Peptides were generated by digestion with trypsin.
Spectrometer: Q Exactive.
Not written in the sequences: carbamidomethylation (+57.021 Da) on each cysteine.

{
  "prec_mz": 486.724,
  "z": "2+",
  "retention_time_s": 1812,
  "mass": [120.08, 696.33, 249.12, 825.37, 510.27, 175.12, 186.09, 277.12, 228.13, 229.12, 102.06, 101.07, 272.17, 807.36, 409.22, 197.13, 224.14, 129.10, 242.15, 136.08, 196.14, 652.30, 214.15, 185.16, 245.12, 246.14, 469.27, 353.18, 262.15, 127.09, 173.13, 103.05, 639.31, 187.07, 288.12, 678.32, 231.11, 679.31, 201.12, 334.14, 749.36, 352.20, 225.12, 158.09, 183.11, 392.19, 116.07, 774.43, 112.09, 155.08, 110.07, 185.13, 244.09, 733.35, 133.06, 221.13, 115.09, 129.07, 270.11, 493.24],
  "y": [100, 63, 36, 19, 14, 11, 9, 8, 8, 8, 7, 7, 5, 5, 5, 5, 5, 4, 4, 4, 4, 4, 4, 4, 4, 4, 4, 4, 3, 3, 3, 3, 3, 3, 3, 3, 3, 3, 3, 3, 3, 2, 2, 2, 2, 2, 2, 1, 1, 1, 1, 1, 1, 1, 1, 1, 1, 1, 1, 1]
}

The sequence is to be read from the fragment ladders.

The precursor's neutral mass is 971.433 Da, given m/z 486.724 and charge 2+.

The y ions, taken from the C-terminus, build up from water plus a proton (19.018):
y1 175.12: +156.10 = R
y2 262.15: +87.03 = S
y3 409.22: +147.07 = F
y4 510.27: +101.05 = T
y5 639.31: +129.04 = E
y6 696.33: +57.02 = G
y7 825.37: +129.04 = E
From the end of the y ladder to the whole peptide (MH+): 147.07 = F

b-ion ladder, read starting at the N-terminus, from a single proton (1.007):
b2 277.12: +276.11 = perhaps E + F (order unknown)
b3 334.14: +57.02 = G

The peptide that matches is FEGETFSR, with a calculated mass of 971.435 Da.

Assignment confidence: 99%
Ion assignments: {"y1": 175.12, "y2": 262.15, "y3": 409.22, "y4": 510.27, "y5": 639.31, "y6": 696.33, "y7": 825.37, "b2": 277.12, "b3": 334.14, "y1-17": 158.09, "y2-17": 245.12, "y3-17": 392.19, "y4-17": 493.24, "y6-18": 678.32, "y7-18": 807.36, "a2": 249.12, "int(EG)": 187.07, "int(GET-18)": 270.11, "int(GET)": 288.12, "imm(E)": 102.06, "imm(R-17)": 112.09, "imm(F)": 120.08}